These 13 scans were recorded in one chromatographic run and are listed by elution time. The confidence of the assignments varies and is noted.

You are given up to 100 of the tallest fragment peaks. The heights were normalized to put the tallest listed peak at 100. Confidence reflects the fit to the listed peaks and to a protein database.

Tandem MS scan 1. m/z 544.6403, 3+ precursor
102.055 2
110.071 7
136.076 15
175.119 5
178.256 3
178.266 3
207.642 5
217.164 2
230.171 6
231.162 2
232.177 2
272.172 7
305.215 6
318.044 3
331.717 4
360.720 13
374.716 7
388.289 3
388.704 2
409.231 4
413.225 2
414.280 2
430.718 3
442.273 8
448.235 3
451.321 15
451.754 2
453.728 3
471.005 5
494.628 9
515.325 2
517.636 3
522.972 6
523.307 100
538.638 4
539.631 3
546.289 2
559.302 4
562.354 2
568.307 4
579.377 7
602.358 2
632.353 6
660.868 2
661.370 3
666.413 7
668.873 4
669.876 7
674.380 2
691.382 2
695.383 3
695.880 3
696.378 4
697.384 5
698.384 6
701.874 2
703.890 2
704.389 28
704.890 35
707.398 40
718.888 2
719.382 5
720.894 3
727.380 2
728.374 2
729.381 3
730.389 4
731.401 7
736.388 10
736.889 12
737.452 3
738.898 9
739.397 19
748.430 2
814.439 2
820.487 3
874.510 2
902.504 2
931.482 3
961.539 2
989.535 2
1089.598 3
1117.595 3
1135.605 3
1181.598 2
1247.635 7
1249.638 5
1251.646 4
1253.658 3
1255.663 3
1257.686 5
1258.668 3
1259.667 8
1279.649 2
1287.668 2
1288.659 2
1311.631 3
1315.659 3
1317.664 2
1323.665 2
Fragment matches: 523.31 is precursor-CH4SO(3+); 451.32 is y1; 360.72 is y4-NH3(2+); 666.41 is y3; 374.72 is b4(2+); 731.40 is b4-NH3; 579.38 is y2; 305.22 is tag ion; 538.64 is precursor-H2O(3+); 1117.60 is b8-CH4SO; 737.45 is y4; 820.49 is y5-CH4SO; 448.24 is b5(2+); 602.36 is b3-NH3; 902.50 is b6-CH4SO; 562.35 is y2-NH3; 1181.60 is b8; 989.54 is b7-CH4SO; 231.16 is b1(2+); 515.33 is b2-NH3; 748.43 is b4; 102.06 is immonium E
Top hit: [TMTpro]-RASEM[Oxidation]ASQK[TMTpro]
Confidence in the match: probable
Precursor mass error: +2.0 ppm
Cleavages seen: 6 of 8
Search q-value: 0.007

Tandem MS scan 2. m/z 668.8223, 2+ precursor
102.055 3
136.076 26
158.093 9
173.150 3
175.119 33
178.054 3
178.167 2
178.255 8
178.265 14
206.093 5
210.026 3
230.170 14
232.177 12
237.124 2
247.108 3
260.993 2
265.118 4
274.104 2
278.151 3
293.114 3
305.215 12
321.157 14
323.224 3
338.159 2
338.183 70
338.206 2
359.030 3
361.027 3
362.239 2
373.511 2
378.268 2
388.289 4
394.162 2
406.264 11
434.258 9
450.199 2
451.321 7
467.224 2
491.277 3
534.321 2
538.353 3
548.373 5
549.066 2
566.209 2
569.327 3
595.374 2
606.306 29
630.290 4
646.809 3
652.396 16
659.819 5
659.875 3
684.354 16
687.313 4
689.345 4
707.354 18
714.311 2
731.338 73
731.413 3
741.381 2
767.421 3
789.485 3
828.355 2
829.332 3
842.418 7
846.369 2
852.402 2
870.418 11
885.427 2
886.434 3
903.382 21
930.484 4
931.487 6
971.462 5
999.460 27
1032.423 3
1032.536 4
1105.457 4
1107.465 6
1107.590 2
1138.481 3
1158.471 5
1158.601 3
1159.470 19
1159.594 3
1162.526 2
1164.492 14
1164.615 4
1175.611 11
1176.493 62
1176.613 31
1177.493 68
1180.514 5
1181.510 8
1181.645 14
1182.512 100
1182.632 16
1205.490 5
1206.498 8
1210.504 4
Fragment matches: 731.34 is y5; 338.18 is y2; 175.12 is y1; 606.31 is b3; 999.46 is b6; 136.08 is immonium Y; 903.38 is y7; 707.35 is b4; 321.16 is y2-NH3; 305.22 is tag ion; 870.42 is b5; 406.26 is a1; 434.26 is b1; 158.09 is y1-NH3; 842.42 is a5; 971.46 is a6; 659.82 is precursor-H2O(2+); 630.29 is y4; 689.35 is b4-H2O; 491.28 is b2; 829.33 is y6-NH3; 102.06 is immonium E; 852.40 is b5-H2O; 828.36 is y6-H2O; 714.31 is y5-NH3; 394.16 is TYE internal; 846.37 is y6; 467.22 is y3; 274.10 is GDT internal; 450.20 is y3-NH3; 1162.53 is b7
Top hit: [TMTpro]-EGDTYEYR
Confidence in the match: confident
Precursor mass error: +2.5 ppm
Cleavages seen: 7 of 7
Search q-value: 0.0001

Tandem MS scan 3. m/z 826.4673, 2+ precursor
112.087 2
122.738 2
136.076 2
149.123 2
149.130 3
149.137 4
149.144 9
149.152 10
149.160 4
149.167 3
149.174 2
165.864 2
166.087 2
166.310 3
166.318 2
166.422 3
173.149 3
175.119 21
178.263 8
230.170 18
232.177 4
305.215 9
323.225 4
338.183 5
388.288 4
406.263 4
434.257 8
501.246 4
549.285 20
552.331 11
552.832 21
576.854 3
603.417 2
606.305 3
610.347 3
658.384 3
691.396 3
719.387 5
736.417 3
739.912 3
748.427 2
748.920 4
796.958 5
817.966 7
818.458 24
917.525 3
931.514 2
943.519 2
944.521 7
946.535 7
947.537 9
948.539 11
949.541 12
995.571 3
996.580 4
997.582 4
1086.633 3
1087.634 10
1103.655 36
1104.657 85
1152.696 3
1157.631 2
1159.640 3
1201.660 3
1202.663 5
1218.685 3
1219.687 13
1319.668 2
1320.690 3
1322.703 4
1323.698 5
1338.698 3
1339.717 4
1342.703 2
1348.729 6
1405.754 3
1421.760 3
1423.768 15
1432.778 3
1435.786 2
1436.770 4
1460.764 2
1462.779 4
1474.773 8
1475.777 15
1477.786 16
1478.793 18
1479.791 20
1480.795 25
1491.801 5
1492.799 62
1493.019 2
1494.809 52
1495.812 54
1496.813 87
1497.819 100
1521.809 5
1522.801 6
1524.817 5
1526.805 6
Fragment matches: 1103.66 is y6; 175.12 is y1; 549.29 is b2; 552.33 is y6(2+); 305.22 is tag ion; 434.26 is b1; 338.18 is y2; 719.39 is b4; 501.25 is y3; 406.26 is a1; 1086.63 is y6-NH3; 1218.69 is y7; 1201.66 is y7-NH3; 606.31 is b3; 691.40 is a4; 136.08 is immonium Y; 112.09 is immonium R-NH3
Top hit: [TMTpro]-EDGLK[TMTpro]YYR
Confidence in the match: probable
Precursor mass error: -1.6 ppm
Cleavages seen: 7 of 7
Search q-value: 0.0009

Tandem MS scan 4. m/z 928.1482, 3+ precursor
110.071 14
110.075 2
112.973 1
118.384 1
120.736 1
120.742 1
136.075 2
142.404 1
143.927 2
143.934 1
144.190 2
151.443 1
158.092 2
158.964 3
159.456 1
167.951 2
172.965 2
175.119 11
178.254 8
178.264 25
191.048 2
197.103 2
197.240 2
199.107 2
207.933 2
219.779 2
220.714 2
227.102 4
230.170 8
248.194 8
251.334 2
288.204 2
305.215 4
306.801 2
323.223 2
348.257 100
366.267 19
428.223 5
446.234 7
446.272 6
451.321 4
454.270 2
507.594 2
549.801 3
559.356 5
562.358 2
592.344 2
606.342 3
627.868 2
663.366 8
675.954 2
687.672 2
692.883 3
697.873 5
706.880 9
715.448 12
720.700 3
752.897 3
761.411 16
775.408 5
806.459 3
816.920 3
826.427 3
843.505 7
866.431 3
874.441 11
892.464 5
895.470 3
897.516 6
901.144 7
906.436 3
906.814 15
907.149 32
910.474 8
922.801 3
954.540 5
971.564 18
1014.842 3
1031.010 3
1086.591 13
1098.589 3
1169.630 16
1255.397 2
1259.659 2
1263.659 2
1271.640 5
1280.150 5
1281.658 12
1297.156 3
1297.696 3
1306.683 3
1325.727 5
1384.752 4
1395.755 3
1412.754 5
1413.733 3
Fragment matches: 907.15 is precursor-CH4SO(3+) iso1; 971.56 is y9; 1169.63 is y11-CH4SO; 906.81 is precursor-CH4SO(3+); 110.07 is immonium H; 1086.59 is y10; 715.45 is y7; 175.12 is y1; 706.88 is b9(2+); 663.37 is b8(2+); 843.51 is y8; 446.27 is y4; 1412.75 is b9; 954.54 is y9-NH3; 775.41 is b10(2+); 559.36 is y5; 697.87 is b9-H2O(2+); 1325.73 is b8; 305.22 is tag ion; 1384.75 is a9; 549.80 is b6(2+); 606.34 is b7(2+); 906.44 is b12(2+); 1306.68 is y12-CH4SO; 1098.59 is b6; 562.36 is b2; 288.20 is y2; 158.09 is y1-NH3; 136.08 is immonium Y
Top hit: [TMTpro]-TRPEFYLNSHM[Oxidation]DQQGVISAIR
Confidence in the match: confident
Precursor mass error: +1.3 ppm
Cleavages seen: 14 of 20
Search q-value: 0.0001

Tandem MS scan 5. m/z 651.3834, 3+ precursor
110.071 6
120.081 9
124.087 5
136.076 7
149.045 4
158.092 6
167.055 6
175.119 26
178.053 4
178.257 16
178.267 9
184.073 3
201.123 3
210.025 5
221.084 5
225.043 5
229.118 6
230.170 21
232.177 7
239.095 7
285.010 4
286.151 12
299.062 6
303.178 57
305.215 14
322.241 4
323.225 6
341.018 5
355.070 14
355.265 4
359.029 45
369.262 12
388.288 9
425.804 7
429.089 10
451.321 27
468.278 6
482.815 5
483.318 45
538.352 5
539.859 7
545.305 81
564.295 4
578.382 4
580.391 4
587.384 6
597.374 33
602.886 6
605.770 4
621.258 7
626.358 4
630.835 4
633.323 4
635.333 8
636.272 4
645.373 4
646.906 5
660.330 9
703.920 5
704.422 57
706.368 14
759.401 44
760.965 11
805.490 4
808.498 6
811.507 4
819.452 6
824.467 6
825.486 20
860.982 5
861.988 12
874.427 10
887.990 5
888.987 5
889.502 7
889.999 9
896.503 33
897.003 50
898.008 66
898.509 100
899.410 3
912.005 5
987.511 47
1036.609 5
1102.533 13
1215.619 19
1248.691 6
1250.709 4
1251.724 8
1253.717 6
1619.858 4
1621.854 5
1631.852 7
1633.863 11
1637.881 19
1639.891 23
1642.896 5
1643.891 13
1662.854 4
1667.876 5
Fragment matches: 545.31 is y4; 303.18 is y2; 704.42 is b7(2+); 987.51 is y8; 483.32 is b3(2+); 759.40 is y6; 597.37 is b5(2+); 175.12 is y1; 825.49 is b9(2+); 1215.62 is y10; 305.22 is tag ion; 1102.53 is y9; 369.26 is b1(2+); 286.15 is y2-NH3; 760.97 is b8(2+); 874.43 is y7; 660.33 is y5; 539.86 is b4(2+); 425.80 is b2(2+); 158.09 is y1-NH3; 646.91 is b6(2+); 645.37 is precursor-H2O(3+)
Top hit: [TMTpro]-K[TMTpro]IDLDVDIEQR
Confidence in the match: confident
Precursor mass error: +2.5 ppm
Cleavages seen: 10 of 10
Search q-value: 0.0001

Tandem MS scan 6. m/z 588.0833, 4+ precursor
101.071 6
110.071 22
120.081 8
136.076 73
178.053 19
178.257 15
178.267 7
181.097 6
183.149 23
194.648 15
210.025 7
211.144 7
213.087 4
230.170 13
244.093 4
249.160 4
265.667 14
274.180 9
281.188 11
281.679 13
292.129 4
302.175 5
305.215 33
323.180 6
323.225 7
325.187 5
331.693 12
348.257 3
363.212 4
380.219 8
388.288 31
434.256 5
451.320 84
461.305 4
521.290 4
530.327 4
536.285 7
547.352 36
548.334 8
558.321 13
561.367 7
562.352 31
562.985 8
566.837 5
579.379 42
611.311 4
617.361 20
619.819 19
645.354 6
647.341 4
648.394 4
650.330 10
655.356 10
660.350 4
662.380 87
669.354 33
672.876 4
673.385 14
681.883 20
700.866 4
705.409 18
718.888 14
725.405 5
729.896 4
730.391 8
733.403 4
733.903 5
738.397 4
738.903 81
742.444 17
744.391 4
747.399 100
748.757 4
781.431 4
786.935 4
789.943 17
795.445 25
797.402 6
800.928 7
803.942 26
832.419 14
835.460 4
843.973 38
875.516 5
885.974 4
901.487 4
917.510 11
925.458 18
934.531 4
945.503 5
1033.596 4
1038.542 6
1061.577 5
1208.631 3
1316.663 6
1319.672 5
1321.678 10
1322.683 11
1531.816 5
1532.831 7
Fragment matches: 451.32 is y1; 738.90 is y9(2+); 136.08 is immonium Y; 579.38 is y2; 305.22 is tag ion; 562.35 is y2-NH3; 795.45 is y10(2+); 681.88 is y8(2+); 617.36 is y7(2+); 742.44 is y3; 281.68 is y2-NH3(2+); 730.39 is y9-NH3(2+); 120.08 is immonium F; 101.07 is immonium Q; 725.41 is y3-NH3; 729.90 is y9-H2O(2+); 461.31 is a2; 363.21 is y3-NH3(2+); 672.88 is y8-H2O(2+); 786.94 is y10-NH3(2+); 885.97 is b13(2+)
Top hit: [TMTpro]-SPAVTLNERFTSYQK[TMTpro]
Confidence in the match: confident
Precursor mass error: +2.4 ppm
Cleavages seen: 7 of 14
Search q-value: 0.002

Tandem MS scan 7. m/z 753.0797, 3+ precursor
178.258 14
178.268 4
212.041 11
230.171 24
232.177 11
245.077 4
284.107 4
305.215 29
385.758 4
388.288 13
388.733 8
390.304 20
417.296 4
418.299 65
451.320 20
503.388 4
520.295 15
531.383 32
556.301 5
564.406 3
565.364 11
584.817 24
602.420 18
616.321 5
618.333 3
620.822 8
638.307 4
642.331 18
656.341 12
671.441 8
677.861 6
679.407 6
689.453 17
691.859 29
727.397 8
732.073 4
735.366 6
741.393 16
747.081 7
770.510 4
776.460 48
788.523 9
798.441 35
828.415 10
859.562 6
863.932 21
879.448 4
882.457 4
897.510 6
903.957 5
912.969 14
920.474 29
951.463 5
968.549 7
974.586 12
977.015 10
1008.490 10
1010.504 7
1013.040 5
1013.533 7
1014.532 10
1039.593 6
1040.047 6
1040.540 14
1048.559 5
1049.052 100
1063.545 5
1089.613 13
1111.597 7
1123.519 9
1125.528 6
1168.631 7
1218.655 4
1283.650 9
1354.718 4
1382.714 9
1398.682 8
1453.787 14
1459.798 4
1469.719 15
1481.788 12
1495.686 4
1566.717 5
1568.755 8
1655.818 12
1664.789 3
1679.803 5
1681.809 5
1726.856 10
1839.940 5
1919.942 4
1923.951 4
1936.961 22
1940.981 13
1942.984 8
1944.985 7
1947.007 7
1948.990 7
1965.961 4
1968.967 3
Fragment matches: 418.30 is b1; 531.38 is b2; 305.22 is tag ion; 920.47 is y13(2+); 863.93 is y12(2+); 390.30 is a1; 451.32 is y1; 1453.79 is b10; 1726.86 is y12; 1168.63 is b8; 747.08 is precursor-H2O(3+); 903.96 is b13(2+); 1839.94 is y13; 503.39 is a2
Top hit: [TMTpro]-LLMQGSFSVWTDHK[TMTpro]
Confidence in the match: likely

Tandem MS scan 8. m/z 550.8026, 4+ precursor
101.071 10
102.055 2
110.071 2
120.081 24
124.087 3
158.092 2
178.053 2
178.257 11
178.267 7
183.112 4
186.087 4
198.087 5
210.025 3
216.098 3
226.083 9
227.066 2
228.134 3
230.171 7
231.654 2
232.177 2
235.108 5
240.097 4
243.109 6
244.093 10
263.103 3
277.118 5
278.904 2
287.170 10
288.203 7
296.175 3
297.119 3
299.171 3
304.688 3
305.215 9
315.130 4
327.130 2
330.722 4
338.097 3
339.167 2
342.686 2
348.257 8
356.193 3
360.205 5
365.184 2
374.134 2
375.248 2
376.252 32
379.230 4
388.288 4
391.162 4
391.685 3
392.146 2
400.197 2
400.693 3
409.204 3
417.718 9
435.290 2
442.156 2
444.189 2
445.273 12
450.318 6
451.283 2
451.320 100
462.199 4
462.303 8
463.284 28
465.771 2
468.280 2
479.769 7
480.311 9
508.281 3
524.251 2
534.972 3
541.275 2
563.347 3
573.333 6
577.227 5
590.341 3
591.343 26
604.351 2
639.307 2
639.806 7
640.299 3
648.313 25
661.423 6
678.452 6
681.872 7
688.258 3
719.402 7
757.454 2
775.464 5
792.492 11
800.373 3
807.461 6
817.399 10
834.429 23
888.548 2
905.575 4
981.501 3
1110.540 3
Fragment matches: 451.32 is y1; 376.25 is b1; 463.28 is b2; 591.34 is b3; 120.08 is immonium F; 834.43 is b5; 445.27 is b2-H2O; 792.49 is y4; 244.09 is QD internal; 817.40 is b5-NH3; 101.07 is immonium Q; 305.22 is tag ion; 348.26 is a1; 719.40 is b4; 661.42 is y3-NH3; 243.11 is NQ internal; 573.33 is b3-H2O; 678.45 is y3; 277.12 is FE internal; 775.46 is y4-NH3; 198.09 is SQ-H2O internal; 235.11 is DF-CO internal; 315.13 is ENA internal; 391.16 is QDF internal; 186.09 is NA internal; 905.58 is y5; 462.20 is FENA internal; 299.17 is NAL internal; 981.50 is b6; 297.12 is ENA-H2O internal; 216.10 is SQ internal; 228.13 is LN internal; 356.19 is LNQ internal; 263.10 is DF internal; 1110.54 is b7; 563.35 is a3; 102.06 is immonium E; 392.15 is DFE internal; 374.13 is DFE-H2O internal; 158.09 is NA-CO internal; 435.29 is a2; 888.55 is y5-NH3
Top hit: [TMTpro]-ASQQDFENALNQVK[TMTpro]
Confidence in the match: confident
Precursor mass error: +1.5 ppm
Cleavages seen: 11 of 13
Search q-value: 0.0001

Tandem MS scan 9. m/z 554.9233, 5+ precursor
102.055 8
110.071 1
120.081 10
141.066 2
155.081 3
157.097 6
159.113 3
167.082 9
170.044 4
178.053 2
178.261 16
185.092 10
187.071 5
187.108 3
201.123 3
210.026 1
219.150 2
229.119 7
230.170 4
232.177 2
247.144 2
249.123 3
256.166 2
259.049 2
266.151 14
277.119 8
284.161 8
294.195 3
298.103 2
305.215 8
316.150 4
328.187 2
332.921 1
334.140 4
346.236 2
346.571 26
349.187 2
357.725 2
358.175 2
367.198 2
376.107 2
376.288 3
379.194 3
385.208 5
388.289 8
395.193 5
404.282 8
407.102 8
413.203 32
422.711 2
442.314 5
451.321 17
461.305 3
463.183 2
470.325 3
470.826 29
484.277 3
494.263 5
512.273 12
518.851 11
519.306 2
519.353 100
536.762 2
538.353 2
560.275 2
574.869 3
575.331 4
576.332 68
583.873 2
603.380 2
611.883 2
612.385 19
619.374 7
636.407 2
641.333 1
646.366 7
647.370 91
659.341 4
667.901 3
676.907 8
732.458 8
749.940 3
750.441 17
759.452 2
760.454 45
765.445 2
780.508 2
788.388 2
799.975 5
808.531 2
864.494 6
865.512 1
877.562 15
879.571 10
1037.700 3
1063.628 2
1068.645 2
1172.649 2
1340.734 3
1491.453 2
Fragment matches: 519.35 is y4(2+); 647.37 is b4; 576.33 is b3; 760.45 is b5; 413.20 is PSVE internal; 470.83 is y3(2+); 346.57 is y4(3+); 612.39 is y6(2+); 451.32 is y1; 750.44 is y8(2+); 266.15 is PSV-H2O internal; 512.27 is PSVEV internal; 120.08 is immonium F; 185.09 is PS internal; 167.08 is PS-H2O internal; 102.06 is immonium E; 284.16 is PSV internal; 732.46 is a5; 305.22 is tag ion; 404.28 is b1; 676.91 is y7(2+); 277.12 is FE internal; 229.12 is VE internal; 619.37 is a4; 864.49 is y10(2+); 157.10 is PS-CO internal; 442.31 is y2(2+); 187.07 is DA internal; 799.98 is y9(2+); 659.34 is PSVEVF internal; 334.14 is FEG internal; 316.15 is SVE internal; 155.08 is PG internal; 376.29 is a1; 187.11 is SV internal; 201.12 is VE-CO internal; 667.90 is y7-H2O(2+); 461.31 is b2; 574.87 is y5-H2O(2+); 159.11 is SV-CO internal; 1037.70 is y4; 249.12 is FE-CO internal; 328.19 is VEV internal; 1172.65 is b9; 603.38 is y6-H2O(2+); 463.18 is FEGE internal; 247.14 is VF internal; 583.87 is y5(2+); 219.15 is VF-CO internal
Top hit: [TMTpro]-VGDAIPSVEVFEGEPGK[TMTpro]K[TMTpro]
Confidence in the match: confident
Precursor mass error: +2.4 ppm
Cleavages seen: 15 of 17
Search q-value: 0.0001

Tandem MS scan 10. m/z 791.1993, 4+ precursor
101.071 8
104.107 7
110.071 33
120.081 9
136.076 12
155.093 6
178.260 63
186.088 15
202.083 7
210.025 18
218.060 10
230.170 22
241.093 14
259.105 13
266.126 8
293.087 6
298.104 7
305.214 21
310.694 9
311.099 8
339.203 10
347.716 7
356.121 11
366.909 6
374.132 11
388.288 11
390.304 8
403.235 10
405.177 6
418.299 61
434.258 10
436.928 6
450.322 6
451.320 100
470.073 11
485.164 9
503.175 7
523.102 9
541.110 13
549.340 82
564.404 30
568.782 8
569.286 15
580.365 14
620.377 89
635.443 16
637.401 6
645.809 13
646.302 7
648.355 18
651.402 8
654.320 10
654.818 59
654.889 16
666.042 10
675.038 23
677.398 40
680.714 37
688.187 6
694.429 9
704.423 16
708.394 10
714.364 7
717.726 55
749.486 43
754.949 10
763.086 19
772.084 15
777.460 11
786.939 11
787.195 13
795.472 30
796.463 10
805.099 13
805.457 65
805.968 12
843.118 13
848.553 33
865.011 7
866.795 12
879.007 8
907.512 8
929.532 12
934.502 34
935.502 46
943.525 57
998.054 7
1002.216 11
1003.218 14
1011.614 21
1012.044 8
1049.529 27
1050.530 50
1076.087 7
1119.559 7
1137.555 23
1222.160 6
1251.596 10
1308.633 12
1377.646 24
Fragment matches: 451.32 is y1; 943.53 is b11(2+); 717.73 is b13(3+); 749.49 is y4; 848.55 is y5; 110.07 is immonium H; 564.40 is y2; 675.04 is b12(3+); 305.21 is tag ion; 1011.61 is y6; 648.36 is b3; 635.44 is y3; 704.42 is b7(2+); 654.89 is b6(2+); 772.08 is b14(3+); 843.12 is b16(3+); 787.20 is precursor-NH3(4+) iso1; 805.10 is b15(3+); 866.80 is b17(3+); 136.08 is immonium Y; 786.94 is precursor-NH3(4+); 754.95 is b8(2+); 434.26 is b1; 796.46 is b9-H2O(2+); 120.08 is immonium F; 101.07 is immonium Q; 879.01 is b10(2+); 1076.09 is b13(2+)
Top hit: [TMTpro]-EVDVEK[TMTpro]VTTFEHQYVNAIK[TMTpro]
Confidence in the match: confident
Precursor mass error: +2.9 ppm
Cleavages seen: 14 of 18
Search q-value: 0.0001

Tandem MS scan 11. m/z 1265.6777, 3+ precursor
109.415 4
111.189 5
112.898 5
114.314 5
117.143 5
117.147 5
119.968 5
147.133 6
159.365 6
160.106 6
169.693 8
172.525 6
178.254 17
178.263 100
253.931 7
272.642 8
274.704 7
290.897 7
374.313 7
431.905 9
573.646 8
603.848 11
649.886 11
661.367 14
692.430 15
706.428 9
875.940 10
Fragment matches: 661.37 is y8(2+); 603.85 is y7(2+); 649.89 is b6(2+); 706.43 is b7(2+)
Top hit: [TMTpro]-K[TMTpro]LEFDGLYITEQPSEDDIK[TMTpro]GQWDR
Confidence in the match: possible

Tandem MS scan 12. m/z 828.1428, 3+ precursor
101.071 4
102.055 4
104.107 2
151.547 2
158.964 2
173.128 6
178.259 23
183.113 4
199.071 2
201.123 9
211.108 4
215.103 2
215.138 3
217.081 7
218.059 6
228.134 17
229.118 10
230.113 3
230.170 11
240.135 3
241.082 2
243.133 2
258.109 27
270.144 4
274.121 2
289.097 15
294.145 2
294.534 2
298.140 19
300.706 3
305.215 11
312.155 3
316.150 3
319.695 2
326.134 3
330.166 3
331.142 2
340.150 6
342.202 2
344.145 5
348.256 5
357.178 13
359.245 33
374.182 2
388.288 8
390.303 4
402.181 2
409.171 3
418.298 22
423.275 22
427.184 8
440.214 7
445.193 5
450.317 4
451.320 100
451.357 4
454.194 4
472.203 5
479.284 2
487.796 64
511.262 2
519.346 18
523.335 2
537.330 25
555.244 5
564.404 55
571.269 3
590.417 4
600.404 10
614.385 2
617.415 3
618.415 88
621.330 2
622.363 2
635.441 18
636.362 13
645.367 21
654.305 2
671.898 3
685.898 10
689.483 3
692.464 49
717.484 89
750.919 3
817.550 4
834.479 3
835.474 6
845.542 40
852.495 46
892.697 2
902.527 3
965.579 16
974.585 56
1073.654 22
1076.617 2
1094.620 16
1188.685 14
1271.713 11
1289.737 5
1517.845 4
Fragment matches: 451.32 is y1; 717.48 is b4; 618.42 is b3; 974.59 is b6; 564.40 is y2; 692.46 is y4; 852.50 is y5; 845.54 is b5; 258.11 is QE internal; 1073.65 is b7; 418.30 is b1; 298.14 is VDT-H2O internal; 519.35 is b2; 635.44 is y3; 228.13 is VQ internal; 965.58 is y6; 1094.62 is y7; 289.10 is C[Carbamidomethyl]GA internal; 1188.69 is b8; 357.18 is VQE internal; 1271.71 is b9-H2O; 305.22 is tag ion; 229.12 is EV internal; 600.40 is b3-H2O; 201.12 is TV internal; 217.08 is DT internal; 218.06 is C[Carbamidomethyl]G internal; 835.47 is y5-NH3; 173.13 is TV-CO internal; 1289.74 is b9; 472.20 is QEVD internal; 344.15 is EVD internal; 445.19 is EVDT internal; 1517.85 is b11; 101.07 is immonium Q; 211.11 is EV-H2O internal; 590.42 is a3; 183.11 is TV-H2O internal; 102.06 is immonium E; 817.55 is a5; 390.30 is a1; 316.15 is VDT internal; 230.11 is QE-CO internal; 326.13 is EVD-H2O internal; 215.14 is EI-CO internal; 330.17 is TVE internal; 312.16 is TVE-H2O internal; 199.07 is DT-H2O internal; 402.18 is IC[Carbamidomethyl]GA internal; 331.14 is IC[Carbamidomethyl]G internal; 274.12 is IC[Carbamidomethyl] internal; 342.20 is VEI internal; 1076.62 is y7-H2O; 243.13 is EI internal; 215.10 is VD internal
Top hit: [TMTpro]-ITVVQEVDTVEIC[Carbamidomethyl]GALK[TMTpro]
Confidence in the match: confident
Precursor mass error: +2.3 ppm
Cleavages seen: 16 of 16
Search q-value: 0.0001

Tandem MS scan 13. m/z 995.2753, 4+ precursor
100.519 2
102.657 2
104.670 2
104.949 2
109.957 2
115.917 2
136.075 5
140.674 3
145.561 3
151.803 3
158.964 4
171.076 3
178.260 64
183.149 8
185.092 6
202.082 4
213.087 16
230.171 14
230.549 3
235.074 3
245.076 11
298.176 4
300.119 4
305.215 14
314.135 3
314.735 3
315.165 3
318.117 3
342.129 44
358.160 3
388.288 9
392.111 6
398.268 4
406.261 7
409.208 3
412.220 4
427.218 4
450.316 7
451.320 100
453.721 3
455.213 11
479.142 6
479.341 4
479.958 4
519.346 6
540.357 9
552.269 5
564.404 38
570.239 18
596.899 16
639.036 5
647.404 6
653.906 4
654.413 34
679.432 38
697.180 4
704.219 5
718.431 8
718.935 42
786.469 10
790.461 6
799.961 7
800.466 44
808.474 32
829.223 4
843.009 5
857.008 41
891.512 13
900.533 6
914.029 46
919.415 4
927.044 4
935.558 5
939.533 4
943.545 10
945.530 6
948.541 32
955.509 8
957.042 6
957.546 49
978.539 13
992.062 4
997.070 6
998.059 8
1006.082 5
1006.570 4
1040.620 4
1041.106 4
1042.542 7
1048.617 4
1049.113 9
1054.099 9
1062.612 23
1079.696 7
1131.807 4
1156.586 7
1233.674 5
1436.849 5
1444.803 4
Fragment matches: 451.32 is y1; 957.55 is b11(2+); 914.03 is b10(2+); 342.13 is PDE internal; 800.47 is b8(2+); 718.94 is b7(2+); 857.01 is b9(2+); 564.40 is y2; 679.43 is y3; 654.41 is b6(2+); 948.54 is b11-H2O(2+); 808.47 is y4; 1062.61 is b13(2+); 570.24 is PDEID internal; 213.09 is PD internal; 596.90 is b5(2+); 305.22 is tag ion; 978.54 is y6-CH4SO; 891.51 is y5-CH4SO; 245.08 is DE internal; 455.21 is LPDE internal; 540.36 is b4(2+); 1054.10 is b13-NH3(2+); 955.51 is y5; 1156.59 is y7; 1042.54 is y6; 406.26 is b1; 185.09 is SP internal; 479.14 is SM[Oxidation]ED internal; 519.35 is b2; 997.07 is b12-H2O(2+); 647.40 is b3; 392.11 is M[Oxidation]ED internal; 790.46 is y4-H2O; 1436.85 is b7; 552.27 is PLPDE internal; 136.08 is immonium Y; 298.18 is SPL internal; 919.42 is y13-NH3(2+); 412.22 is LNSP internal; 202.08 is NS internal; 358.16 is LDE internal; 235.07 is SM[Oxidation] internal; 315.17 is LNS internal
Top hit: [TMTpro]-TLQK[TMTpro]LDEYLNSPLPDEIDENSM[Oxidation]EDIK[TMTpro]
Confidence in the match: confident
Precursor mass error: +1.8 ppm
Cleavages seen: 19 of 25
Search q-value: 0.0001

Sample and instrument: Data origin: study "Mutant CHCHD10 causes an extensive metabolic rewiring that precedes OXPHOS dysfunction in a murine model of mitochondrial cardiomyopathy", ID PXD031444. The biological material was derived from Mus musculus. Sample details: material: heart. Proteolysis: trypsin. Precursors were fragmented using HCD; instrument: Orbitrap Fusion Lumos.